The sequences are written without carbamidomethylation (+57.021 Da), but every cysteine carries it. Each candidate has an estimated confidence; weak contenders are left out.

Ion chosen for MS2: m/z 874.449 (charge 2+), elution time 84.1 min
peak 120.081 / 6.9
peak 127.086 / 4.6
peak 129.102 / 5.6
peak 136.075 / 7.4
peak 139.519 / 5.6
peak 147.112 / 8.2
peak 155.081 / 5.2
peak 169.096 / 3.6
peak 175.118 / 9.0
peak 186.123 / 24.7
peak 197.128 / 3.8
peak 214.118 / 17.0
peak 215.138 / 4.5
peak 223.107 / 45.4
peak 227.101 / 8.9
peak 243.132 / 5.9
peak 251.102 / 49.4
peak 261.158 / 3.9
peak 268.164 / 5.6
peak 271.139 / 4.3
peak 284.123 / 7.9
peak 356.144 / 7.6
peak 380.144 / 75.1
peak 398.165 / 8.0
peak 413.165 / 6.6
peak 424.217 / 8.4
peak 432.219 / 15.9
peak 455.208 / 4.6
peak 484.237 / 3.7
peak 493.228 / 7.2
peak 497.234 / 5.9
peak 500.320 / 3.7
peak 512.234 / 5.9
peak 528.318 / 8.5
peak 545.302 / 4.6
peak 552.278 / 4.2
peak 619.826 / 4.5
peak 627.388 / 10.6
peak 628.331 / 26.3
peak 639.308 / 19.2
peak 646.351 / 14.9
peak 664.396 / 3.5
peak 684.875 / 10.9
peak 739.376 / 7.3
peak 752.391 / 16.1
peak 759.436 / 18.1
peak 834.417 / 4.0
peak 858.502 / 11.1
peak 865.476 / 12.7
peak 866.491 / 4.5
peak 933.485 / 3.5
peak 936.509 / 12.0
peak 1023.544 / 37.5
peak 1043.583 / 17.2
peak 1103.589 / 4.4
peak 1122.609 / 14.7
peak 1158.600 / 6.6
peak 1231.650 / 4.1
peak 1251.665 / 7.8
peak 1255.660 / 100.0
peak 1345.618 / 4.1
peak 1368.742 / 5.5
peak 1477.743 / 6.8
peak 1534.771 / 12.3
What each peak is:
* 147.112 = y1
* 424.217 = y4
* 552.278 = y5
* 639.308 = y6
* 752.391 = y7
* 865.476 = y8
* 936.509 = y9
* 1023.544 = y10
* 1122.609 = y11
* 1251.665 = y12
* 1477.743 = y14
* 739.376 = y14^2+
* 1534.771 = y15
* 214.118 = b2
* 271.139 = b3
* 497.234 = b5
* 129.102 = y1-18
* 186.123 = a2
* 284.123 = internal GPE
* 356.144 = internal PEE
* 413.165 = internal GPEE
* 136.075 = Imm-Y
Interpretation: NVGPEEVSALLSQGGYK (confidence 0.99)
Mods: none
Calculated monoisotopic mass: 1746.8788 Da
Bonds covered: 12 of 16
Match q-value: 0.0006
Protein match: Rhodanese domain-containing protein (AXG93_4689s1200, A0A176WL94)
Position in protein: 84-100
Measured neutral mass: 1746.883 Da
Order not fixed by the main ion series: N1-V2, P4-E5, G14-Y16

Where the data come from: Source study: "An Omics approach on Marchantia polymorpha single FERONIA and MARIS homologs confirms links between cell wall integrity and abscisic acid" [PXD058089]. Taxon: Marchantia polymorpha. The sample: run type: fraction series; material: thallus with rhizoids; pooled conditions: Tak-1, Tak-2, Mpfer-1, Mpmri-1; extract: strong cation exchange fractionation; fraction: SCX fraction 6. Proteolysis was carried out with trypsin. Setup: Q Exactive Plus, HCD.